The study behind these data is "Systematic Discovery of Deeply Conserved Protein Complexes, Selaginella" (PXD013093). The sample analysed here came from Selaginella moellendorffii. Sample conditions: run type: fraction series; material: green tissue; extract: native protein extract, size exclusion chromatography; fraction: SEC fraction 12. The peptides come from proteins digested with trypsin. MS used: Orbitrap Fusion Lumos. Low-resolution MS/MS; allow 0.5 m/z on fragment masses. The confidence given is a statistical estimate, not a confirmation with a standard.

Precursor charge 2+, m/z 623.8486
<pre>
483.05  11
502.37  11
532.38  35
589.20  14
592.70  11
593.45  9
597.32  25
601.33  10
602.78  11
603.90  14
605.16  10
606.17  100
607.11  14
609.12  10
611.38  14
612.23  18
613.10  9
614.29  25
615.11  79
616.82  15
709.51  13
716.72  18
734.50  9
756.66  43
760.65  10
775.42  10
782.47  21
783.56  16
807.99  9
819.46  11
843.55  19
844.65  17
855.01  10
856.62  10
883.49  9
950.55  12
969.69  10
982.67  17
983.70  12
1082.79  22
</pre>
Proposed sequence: ETATQTIELIK - 90%
Modifications: none
Chemical formula: C54H95N13O20
Monoisotopic mass: 1245.6816 Da
Matched intensity: 18%
Labelled peaks: 502.37 is y4; 614.29 is b6-18; 615.11 is precursor-18^2; 716.72 is y6